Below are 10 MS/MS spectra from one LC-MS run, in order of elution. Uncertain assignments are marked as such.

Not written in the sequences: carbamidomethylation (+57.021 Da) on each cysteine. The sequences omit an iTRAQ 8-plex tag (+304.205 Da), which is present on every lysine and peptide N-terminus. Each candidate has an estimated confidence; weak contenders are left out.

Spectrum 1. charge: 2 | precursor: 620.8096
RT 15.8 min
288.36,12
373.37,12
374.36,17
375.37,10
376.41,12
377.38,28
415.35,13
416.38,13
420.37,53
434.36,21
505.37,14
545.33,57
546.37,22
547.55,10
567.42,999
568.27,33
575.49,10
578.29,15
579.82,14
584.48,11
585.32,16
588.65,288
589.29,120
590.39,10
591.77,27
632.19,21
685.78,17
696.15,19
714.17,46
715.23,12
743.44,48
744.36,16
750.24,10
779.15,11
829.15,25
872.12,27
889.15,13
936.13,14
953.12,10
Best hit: EM[+15.9949]DEQIR (prob. 0.55)
Annotation:
- y4, 545.33
- y4 iso1, 546.37
- b1, 434.36

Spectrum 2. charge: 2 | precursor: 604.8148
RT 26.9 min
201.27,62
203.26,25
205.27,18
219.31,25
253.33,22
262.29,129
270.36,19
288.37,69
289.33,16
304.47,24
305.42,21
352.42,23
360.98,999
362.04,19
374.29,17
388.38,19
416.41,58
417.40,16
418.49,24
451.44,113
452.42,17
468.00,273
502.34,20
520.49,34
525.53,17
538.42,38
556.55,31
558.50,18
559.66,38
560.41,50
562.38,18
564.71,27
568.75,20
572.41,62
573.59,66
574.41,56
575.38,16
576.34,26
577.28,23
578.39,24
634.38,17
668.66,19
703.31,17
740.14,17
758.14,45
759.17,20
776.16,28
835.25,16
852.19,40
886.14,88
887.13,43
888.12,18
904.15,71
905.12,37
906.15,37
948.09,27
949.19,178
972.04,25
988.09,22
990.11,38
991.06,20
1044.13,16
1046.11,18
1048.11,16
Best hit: no confident match

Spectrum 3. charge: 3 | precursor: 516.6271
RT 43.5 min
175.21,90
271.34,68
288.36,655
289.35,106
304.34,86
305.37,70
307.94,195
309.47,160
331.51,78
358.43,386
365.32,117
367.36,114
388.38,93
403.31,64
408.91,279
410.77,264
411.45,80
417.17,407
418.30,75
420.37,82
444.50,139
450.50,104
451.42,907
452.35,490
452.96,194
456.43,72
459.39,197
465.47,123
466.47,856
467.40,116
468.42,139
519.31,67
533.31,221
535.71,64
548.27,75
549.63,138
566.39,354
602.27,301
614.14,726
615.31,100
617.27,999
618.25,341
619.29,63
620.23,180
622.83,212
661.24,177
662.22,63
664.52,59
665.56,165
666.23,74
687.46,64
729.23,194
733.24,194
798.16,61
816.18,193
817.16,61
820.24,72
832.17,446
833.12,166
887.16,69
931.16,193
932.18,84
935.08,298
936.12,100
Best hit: no confident match

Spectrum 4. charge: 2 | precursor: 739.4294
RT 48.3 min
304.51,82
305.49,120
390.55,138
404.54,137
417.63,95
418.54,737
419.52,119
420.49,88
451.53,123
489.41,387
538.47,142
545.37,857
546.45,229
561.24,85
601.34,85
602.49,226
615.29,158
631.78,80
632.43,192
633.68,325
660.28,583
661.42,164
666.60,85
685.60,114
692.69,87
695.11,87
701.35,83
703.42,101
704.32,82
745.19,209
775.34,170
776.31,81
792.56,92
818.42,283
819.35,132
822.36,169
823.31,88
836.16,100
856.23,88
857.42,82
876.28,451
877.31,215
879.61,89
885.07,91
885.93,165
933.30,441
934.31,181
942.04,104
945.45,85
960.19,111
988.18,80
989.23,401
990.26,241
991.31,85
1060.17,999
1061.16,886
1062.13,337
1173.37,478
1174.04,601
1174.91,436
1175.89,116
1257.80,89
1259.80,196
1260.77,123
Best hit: unknown

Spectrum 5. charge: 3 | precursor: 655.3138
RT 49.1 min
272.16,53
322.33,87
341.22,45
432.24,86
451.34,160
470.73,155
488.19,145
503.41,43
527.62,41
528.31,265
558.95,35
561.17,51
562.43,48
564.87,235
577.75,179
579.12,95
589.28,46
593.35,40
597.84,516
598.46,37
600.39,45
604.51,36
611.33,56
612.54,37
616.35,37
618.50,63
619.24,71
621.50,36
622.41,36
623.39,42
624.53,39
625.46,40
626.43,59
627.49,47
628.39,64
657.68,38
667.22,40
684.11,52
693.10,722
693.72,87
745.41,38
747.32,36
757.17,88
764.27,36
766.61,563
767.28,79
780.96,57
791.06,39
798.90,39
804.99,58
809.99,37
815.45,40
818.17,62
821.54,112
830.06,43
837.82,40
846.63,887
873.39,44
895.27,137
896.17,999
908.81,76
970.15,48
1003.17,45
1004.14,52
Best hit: none found

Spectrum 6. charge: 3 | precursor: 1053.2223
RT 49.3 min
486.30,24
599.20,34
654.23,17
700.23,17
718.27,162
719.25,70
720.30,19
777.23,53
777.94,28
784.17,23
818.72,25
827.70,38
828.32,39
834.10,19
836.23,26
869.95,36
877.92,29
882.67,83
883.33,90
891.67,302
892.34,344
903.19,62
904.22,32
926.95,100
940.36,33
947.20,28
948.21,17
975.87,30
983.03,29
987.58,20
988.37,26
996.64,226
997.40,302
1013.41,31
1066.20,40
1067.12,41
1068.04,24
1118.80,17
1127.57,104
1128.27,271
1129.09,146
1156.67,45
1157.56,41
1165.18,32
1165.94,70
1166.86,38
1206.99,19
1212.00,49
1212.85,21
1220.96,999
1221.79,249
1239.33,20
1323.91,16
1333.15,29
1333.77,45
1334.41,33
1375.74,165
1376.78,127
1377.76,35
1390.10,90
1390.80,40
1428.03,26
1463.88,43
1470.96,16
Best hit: KEEEQATETQPIVYAPISASSASI (prob. 0.90)
Explained intensity: 23%
Annotation:
- b10++, 892.34
- b12++, 997.40
- b14++, 1128.27
- y14, 1375.74
- y14 iso1, 1376.78

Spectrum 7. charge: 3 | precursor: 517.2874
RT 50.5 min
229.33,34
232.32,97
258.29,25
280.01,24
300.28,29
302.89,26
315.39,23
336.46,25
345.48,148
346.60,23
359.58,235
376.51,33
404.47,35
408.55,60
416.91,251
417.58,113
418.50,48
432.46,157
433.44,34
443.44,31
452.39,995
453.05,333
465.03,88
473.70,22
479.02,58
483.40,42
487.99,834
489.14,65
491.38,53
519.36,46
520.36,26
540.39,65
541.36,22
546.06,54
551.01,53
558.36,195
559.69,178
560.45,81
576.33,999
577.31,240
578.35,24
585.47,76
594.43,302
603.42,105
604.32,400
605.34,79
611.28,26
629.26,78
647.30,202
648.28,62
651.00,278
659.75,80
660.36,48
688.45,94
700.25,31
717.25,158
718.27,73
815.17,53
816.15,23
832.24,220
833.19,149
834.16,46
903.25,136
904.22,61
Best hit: ADLIDAAGSSLGR (prob. 0.99)
Explained intensity: 68%
Annotation:
- y6 or a3, 576.33
- b6++, 452.39
- b7++, 487.99
- b3, 604.32
- b10-H2O++, 594.43
- b11-H2O++, 651.00
- y8++, 359.58
- b5, 832.24
- y7, 647.30
- b9++, 559.69
- b4, 717.25
- y4, 432.46
- b5 iso1, 833.19
- y9++, 417.58
- b10++, 603.42
- y2, 232.32
- b12++, 688.45
- b11++, 659.75
- b3 iso1, 605.34
- y7 iso1, 648.28
- b2, 491.38
- y5, 519.36
- y4 iso1, 433.44
- y10++, 473.70

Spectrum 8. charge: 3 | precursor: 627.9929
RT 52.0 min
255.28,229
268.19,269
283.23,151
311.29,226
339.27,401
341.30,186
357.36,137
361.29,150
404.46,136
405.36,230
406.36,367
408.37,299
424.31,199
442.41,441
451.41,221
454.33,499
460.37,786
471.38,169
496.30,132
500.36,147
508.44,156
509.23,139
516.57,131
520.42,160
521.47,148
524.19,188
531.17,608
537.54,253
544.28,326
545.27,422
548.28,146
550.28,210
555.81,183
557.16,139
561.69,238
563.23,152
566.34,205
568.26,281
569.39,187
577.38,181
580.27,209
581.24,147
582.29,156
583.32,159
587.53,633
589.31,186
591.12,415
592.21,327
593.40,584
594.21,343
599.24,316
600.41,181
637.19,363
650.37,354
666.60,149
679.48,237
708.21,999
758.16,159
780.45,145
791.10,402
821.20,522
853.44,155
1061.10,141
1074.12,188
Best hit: unassigned

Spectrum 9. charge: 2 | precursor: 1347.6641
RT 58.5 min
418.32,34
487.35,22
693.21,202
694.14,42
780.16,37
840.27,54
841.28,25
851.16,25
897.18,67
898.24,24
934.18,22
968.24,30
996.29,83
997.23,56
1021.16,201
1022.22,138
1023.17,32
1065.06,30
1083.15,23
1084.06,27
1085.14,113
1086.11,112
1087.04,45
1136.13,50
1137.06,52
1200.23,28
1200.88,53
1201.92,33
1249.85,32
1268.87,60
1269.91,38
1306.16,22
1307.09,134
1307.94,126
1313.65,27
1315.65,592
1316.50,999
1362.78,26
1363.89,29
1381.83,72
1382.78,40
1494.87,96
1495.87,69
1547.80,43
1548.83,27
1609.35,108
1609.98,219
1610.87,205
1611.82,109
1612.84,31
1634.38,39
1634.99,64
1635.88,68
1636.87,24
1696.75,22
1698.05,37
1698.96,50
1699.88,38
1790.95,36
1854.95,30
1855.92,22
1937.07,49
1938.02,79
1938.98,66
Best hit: LCDFGVSGQLIDSM[+15.9949]ANSFVGTR (prob. 0.99)
Explained intensity: 27%
Annotation:
- b12, 1609.98
- b12 iso1, 1610.87
- b3, 693.21
- y10, 1085.14
- b11, 1494.87
- b6, 996.29
- b11 iso1, 1495.87
- b5, 897.18
- b6 iso1, 997.23
- b4, 840.27
- b3 iso1, 694.14
- y7, 780.16
- b1, 418.32
- a6, 968.24
- y18, 1854.95
- y12, 1313.65
- y8, 851.16
- b4 iso1, 841.28
- b5 iso1, 898.24
- y18 iso1, 1855.92
- b13, 1696.75

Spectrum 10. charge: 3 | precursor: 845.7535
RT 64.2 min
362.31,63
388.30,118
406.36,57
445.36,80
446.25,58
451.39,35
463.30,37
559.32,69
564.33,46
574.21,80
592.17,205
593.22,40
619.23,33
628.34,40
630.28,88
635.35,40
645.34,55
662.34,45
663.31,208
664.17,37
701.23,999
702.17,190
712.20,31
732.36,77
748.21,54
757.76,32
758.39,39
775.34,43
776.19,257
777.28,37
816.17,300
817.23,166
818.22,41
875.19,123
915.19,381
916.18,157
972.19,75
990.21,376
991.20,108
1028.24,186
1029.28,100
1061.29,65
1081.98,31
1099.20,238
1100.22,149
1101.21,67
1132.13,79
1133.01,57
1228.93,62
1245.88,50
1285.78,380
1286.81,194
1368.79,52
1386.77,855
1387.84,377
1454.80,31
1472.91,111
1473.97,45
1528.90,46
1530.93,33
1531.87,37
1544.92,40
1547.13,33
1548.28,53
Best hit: not identified

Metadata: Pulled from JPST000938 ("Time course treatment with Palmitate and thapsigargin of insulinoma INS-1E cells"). The sample was taken from Rattus rattus. Experimental condition: material: INS-1E insulinoma cells; strain: INS-1E. Peptides were produced with trypsin as the protease. Note that the data were acquired on LTQ Orbitrap Velos with CID fragmentation. Fragment tolerance: 0.5 m/z.